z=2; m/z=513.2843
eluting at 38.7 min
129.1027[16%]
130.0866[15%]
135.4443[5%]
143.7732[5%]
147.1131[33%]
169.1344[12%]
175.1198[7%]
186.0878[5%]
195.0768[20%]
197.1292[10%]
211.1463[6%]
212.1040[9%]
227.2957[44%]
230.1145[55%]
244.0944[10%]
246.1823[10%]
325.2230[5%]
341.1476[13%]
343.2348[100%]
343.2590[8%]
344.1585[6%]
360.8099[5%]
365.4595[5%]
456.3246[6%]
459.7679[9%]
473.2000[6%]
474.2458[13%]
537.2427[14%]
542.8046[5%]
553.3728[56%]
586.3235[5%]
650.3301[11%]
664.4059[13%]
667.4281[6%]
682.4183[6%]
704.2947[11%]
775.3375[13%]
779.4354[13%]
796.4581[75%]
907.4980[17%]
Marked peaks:
y3	343.2348
y7	796.4581
y5	553.3728
b2	230.1145
y1	147.1131
y8-NH3	907.4980
y1-H2O	129.1027
y1-NH3	130.0866
y6-H2O	664.4059
y7-NH3	779.4354
int NEP	341.1476
int PV-CO	169.1344
y2	246.1823
int PV	197.1292
int NE	244.0944
b2-H2O	212.1040
y4	456.3246
b4	473.2000
b3	344.1585
int PL	211.1463
y6	682.4183
y3-H2O	325.2230
Sequence: TQNEPLPVK (0.99)
PTMs: none
Formula: C45H76N12O15
Precursor mass error: -1.2 ppm
Share of listed intensity explained: 72%
Bond coverage: 7 of 8
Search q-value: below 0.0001
Stretches of unproven order: T1-Q2

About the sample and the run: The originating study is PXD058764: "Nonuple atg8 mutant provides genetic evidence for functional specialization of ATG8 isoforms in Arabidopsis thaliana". The specimen is from Arabidopsis thaliana. Conditions of this sample: strain: Col-0; material: seedlings, 7-day-old; extract: streptavidin pull-down of biotinylated proteins, on-bead trypsin digest. Proteins were subjected to digestion with trypsin. Precursors were fragmented using HCD; instrument: Orbitrap Exploris 480.